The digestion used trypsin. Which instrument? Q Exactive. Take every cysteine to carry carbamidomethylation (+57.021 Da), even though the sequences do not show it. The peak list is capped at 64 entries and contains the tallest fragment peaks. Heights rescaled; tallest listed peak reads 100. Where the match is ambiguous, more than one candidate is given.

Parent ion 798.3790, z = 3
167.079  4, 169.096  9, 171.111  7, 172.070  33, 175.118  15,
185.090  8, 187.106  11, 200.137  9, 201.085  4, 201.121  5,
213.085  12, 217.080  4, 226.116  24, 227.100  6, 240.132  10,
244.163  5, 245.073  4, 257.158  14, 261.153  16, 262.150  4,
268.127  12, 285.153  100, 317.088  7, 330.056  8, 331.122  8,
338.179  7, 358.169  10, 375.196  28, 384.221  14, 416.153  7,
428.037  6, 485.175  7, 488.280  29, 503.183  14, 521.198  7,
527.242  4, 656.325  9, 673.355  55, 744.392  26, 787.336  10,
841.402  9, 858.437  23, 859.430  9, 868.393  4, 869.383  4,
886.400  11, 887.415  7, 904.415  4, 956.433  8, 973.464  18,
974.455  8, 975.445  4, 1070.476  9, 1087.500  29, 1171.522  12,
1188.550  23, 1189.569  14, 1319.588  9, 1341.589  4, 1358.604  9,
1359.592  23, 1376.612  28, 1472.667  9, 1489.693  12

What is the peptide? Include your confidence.
NGLVSSCSVIGMTNDNAGQLNNK [almost certain, 99%]

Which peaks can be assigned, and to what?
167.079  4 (?), 169.096  9 (int(VS-H2O)), 171.111  7 (int(GL)), 172.070  33 (b2), 175.118  15 (?),
185.090  8 (?), 187.106  11 (int(VS)), 200.137  9 (?), 201.085  4 (?), 201.121  5 (?),
213.085  12 (?), 217.080  4 (?), 226.116  24 (?), 227.100  6 (?), 240.132  10 (?),
244.163  5 (?), 245.073  4 (?), 257.158  14 (a3), 261.153  16 (y2), 262.150  4 (?),
268.127  12 (b3-NH3), 285.153  100 (b3), 317.088  7 (?), 330.056  8 (?), 331.122  8 (int(TND)),
338.179  7 (?), 358.169  10 (y3-NH3), 375.196  28 (y3), 384.221  14 (b4), 416.153  7 (?),
428.037  6 (?), 485.175  7 (?), 488.280  29 (y4), 503.183  14 (?), 521.198  7 (?),
527.242  4 (?), 656.325  9 (y6-NH3), 673.355  55 (y6), 744.392  26 (y7), 787.336  10 (b8-H2O),
841.402  9 (y8-NH3), 858.437  23 (y8), 859.430  9 (?), 868.393  4 (?), 869.383  4 (?),
886.400  11 (b9-H2O), 887.415  7 (?), 904.415  4 (b9), 956.433  8 (y9-NH3), 973.464  18 (y9),
974.455  8 (?), 975.445  4 (?), 1070.476  9 (y10-NH3), 1087.500  29 (y10), 1171.522  12 (y11-NH3),
1188.550  23 (y11), 1189.569  14 (?), 1319.588  9 (y12), 1341.589  4 (?), 1358.604  9 (y13-H2O),
1359.592  23 (y13-NH3), 1376.612  28 (y13), 1472.667  9 (y14-NH3), 1489.693  12 (y14)